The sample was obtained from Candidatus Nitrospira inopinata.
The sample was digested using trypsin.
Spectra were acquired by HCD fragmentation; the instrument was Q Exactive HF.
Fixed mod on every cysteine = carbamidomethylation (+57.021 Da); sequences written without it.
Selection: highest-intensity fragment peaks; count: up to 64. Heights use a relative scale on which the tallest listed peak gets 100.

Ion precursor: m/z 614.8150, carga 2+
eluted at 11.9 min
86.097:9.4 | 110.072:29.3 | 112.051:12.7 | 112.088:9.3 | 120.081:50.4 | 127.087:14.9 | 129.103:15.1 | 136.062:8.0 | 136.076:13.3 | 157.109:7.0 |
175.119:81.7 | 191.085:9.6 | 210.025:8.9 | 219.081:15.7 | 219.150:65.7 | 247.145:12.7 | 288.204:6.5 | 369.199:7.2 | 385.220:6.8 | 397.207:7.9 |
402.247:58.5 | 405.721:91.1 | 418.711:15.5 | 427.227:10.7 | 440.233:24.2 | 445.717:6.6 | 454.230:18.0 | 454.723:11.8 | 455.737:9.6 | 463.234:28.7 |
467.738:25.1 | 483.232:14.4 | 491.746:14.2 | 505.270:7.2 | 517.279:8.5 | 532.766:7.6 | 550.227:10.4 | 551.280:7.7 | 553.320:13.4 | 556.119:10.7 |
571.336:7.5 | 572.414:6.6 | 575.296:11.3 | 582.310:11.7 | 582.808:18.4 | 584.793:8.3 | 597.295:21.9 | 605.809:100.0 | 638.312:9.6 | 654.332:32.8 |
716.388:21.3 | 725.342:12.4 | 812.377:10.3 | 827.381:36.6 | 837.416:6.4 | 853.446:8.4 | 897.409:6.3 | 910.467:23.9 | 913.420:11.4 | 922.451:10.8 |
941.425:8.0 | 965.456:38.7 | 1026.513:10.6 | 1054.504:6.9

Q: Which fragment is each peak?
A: immonium L/I (86.097) | immonium H (110.072) | immonium R-NH3 (112.088) | immonium F (120.081) | y1-H2O (157.109) | y1 (175.119) | a2 (219.150) | b2 (247.145) | y2 (288.204) | y3-NH3 (385.220) | y6-NH3++ (397.207) | y3 (402.247) | y6++ (405.721) | y7-H2O++ (454.230) | y7-NH3++ (454.723) | y7++ (463.234) | y8-NH3++ (483.232) | y8++ (491.746) | y4 (517.279) | y9-NH3++ (532.766) | b5 (575.296) | p-H2O++ (605.809) | y5 (654.332) | b7 (827.381) | b8 (941.425) | y8-NH3 (965.456) | a9 (1026.513) | b9 (1054.504)

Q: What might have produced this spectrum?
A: FVGN(+0.98)RHDNLR
Confidence: very strong
Lower-ranked matches: nothing close

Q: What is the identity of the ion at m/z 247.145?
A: m/z 247.145, ion b2, the first 2 residues (FV), charge 1+.

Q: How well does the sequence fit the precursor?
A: Calculated m/z 614.8127 implies an error of +3.7 ppm.

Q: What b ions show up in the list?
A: b2, b5, b7, b8 and b9.